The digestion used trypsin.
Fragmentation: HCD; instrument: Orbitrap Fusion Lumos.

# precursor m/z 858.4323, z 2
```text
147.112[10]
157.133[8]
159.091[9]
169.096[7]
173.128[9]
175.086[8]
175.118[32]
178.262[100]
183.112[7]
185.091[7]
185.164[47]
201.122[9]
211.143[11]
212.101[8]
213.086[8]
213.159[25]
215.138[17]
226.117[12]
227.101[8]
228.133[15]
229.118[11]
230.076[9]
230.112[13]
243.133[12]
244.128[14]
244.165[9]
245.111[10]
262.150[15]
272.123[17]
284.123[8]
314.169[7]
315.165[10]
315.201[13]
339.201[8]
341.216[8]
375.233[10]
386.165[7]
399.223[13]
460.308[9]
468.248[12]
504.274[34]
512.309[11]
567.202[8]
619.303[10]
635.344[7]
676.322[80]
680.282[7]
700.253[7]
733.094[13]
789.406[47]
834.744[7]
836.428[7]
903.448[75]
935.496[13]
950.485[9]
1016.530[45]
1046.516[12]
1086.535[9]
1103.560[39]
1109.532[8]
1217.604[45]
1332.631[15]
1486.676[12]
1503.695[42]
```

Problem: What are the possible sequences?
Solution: LVGNDNSLNIGDEISR
Confidence in the match: near certain

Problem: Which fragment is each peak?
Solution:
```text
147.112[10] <?>
157.133[8] <?>
159.091[9] <?>
169.096[7] <?>
173.128[9] <internal SL-CO>
175.086[8] <?>
175.118[32] <y1>
178.262[100] <?>
183.112[7] <internal SL-H2O>
185.091[7] <?>
185.164[47] <a2>
201.122[9] <internal SL>
211.143[11] <?>
212.101[8] <?>
213.086[8] <?>
213.159[25] <b2>
215.138[17] <internal EI-CO>
226.117[12] <?>
227.101[8] <?>
228.133[15] <internal LN>
229.118[11] <?>
230.076[9] <internal ND>
230.112[13] <?>
243.133[12] <internal EI>
244.128[14] <?>
244.165[9] <?>
245.111[10] <?>
262.150[15] <y2>
272.123[17] <?>
284.123[8] <?>
314.169[7] <?>
315.165[10] <internal NSL>
315.201[13] <?>
339.201[8] <?>
341.216[8] <internal LNI>
375.233[10] <y3>
386.165[7] <internal VGND>
399.223[13] <?>
460.308[9] <?>
468.248[12] <?>
504.274[34] <y4>
512.309[11] <?>
567.202[8] <?>
619.303[10] <y5>
635.344[7] <?>
676.322[80] <y6>
680.282[7] <?>
700.253[7] <?>
733.094[13] <?>
789.406[47] <y7>
834.744[7] <?>
836.428[7] <?>
903.448[75] <y8>
935.496[13] <?>
950.485[9] <?>
1016.530[45] <y9>
1046.516[12] <?>
1086.535[9] <y10-NH3>
1103.560[39] <y10>
1109.532[8] <?>
1217.604[45] <y11>
1332.631[15] <y12>
1486.676[12] <y14-NH3>
1503.695[42] <y14>
```

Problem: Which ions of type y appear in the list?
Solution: y1, y2, y3, y4, y5, y6, y7, y8, y9, y10, y11, y12 and y14.

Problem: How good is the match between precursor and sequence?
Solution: Error +0.8 ppm vs. calculated m/z 858.4316.

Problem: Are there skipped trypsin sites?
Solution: It has none.